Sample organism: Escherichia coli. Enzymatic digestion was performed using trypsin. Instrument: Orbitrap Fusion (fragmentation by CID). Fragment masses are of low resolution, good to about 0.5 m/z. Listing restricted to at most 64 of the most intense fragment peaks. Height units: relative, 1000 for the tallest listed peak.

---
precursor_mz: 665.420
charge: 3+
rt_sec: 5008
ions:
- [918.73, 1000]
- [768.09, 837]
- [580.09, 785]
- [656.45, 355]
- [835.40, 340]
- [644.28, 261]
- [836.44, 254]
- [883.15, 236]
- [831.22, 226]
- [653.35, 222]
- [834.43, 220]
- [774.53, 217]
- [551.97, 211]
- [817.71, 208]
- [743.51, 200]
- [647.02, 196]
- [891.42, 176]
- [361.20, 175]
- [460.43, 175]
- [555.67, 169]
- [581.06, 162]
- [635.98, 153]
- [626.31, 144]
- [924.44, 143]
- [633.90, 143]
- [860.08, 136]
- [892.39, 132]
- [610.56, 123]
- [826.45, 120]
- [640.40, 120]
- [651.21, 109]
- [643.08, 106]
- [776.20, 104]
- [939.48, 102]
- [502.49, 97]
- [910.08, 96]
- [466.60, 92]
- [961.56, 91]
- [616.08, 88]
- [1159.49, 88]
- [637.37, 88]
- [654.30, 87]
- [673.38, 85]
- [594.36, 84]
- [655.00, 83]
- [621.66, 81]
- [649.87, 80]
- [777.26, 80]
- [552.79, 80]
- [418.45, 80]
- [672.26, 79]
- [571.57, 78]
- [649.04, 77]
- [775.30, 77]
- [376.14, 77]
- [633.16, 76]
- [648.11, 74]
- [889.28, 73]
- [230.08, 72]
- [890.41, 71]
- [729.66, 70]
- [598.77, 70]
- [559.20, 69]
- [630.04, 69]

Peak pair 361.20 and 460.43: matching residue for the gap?
A difference of 99.23 is observed; it matches valine (V), residue mass 99.07.

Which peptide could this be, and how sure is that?
[TMT6plex]-MVPVVALVGRPNVGK[TMT6plex]
Est. probability: 98%

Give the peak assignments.
361.20 [b1]; 376.14 [y1]; 460.43 [b2]; 626.31 [b10++]; 656.45 [b4]; 743.51 [y5]; 768.09 [y13++]; 817.71 [y14++]; 826.45 [b6]